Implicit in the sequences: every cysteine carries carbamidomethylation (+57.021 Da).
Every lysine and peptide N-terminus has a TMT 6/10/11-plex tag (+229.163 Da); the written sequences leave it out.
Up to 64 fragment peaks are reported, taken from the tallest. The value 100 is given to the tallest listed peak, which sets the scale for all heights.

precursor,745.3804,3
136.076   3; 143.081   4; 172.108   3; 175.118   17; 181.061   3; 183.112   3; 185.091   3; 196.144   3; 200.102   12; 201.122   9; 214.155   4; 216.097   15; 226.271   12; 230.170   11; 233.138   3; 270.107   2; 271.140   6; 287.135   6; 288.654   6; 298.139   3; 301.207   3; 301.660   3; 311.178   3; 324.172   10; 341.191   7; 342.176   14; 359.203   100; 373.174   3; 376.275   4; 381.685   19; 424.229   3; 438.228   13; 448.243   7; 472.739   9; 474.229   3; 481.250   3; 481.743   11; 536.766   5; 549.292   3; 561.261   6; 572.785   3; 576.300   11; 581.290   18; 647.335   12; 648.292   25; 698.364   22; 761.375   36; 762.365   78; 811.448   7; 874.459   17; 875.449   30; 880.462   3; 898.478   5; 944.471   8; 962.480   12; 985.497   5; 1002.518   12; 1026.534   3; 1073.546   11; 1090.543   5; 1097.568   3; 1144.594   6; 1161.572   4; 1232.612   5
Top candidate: AM(+15.99)QADISQAAQILSSDPSR
Conf.: 99%
Alternative assignments: -
Elemental formula: C89[13C]4H157N26[15N]O34S; Calculated monoisotopic mass: 2233.1212 Da; Precursor mass error: -0.8 ppm; Share of listed intensity explained: 78%; Cleavages seen: 17 of 18; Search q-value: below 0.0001; Taxon: Homo sapiens; Measured neutral mass: 2233.119 Da; Order not shown by the fragments: P17-S18
Interpreted peaks:
175.118,y_1 +R
359.203,y_3 +PS
474.229,y_4 +D
561.261,y_5 +S
648.292,y_6 +S
761.375,y_7 +L
874.459,y_8 +I
1002.518,y_9 +Q
1073.546,y_10 +A
1144.594,y_11 +A
301.207,b_1 +A
448.243,b_2 +M(+15.99)
576.300,b_3 +Q
647.335,b_4 +A
762.365,b_5 +D
875.449,b_6 +I
962.480,b_7 +S
1090.543,b_8 +Q
1161.572,b_9 +A
1232.612,b_10 +A
341.191,y_3-H2O
342.176,y_3-NH3
985.497,y_9-NH3
698.364,b_5-CH4SO
811.448,b_6-CH4SO
898.478,b_7-CH4SO
944.471,b_7-H2O
1026.534,b_8-CH4SO
143.081,int AA
172.108,int QA-CO
183.112,int IS-H2O
185.091,int PS
200.102,int QA
201.122,int IS
216.097,int SQ
271.140,int QAA
287.135,int SQA
230.170,intact tag

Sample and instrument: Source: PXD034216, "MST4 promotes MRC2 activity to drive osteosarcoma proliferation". The analysed material came from Homo sapiens. The sample: strain: SaOS-2; material: osteosarcoma cells; tmt mix: MST4 overexpression and empty vector control, three replicates each. Cleavage enzyme: trypsin. Run on Orbitrap Fusion, fragmented with HCD.